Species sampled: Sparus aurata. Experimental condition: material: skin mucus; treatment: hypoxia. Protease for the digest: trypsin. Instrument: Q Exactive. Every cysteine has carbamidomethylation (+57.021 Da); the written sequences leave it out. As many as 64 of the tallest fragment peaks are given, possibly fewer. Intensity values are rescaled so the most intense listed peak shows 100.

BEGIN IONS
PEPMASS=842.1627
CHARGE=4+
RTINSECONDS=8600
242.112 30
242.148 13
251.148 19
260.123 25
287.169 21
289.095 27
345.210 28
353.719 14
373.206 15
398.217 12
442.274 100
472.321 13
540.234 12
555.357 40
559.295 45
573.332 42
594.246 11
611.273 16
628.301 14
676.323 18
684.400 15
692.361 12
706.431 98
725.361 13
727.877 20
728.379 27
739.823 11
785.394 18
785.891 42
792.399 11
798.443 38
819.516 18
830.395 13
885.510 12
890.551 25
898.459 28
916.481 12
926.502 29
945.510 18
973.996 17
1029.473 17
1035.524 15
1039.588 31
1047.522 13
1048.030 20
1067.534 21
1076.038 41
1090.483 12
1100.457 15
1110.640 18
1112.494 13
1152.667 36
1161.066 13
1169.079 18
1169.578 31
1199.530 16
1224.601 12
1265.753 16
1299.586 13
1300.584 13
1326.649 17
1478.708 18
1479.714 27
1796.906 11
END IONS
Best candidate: SNGANLAICQWGFDDEANHLLLQNELPAVR
Posterior probability: 0.90
Mods: only the fixed ones
Formula: C146H225N43O47S
Theoretical neutral mass: 3364.6259 Da
Explained intensity: 38%
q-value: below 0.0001
Species: Sparus aurata
Ion assignments: [(442.274, "y4"), (540.234, "b6-17"), (555.357, "y5"), (611.273, "b7-17"), (628.301, "b7"), (684.400, "y6"), (798.443, "y7"), (916.481, "y16(2+)"), (926.502, "y8"), (973.996, "y17(2+)"), (1029.473, "b10"), (1039.588, "y9"), (1047.522, "y18(2+)"), (1048.030, "y18(2+)+i"), (1067.534, "y19-17(2+)"), (1076.038, "y19(2+)"), (1152.667, "y10"), (1169.079, "y20(2+)"), (1169.578, "y20(2+)+i"), (1224.601, "y21-17(2+)"), (1265.753, "y11")]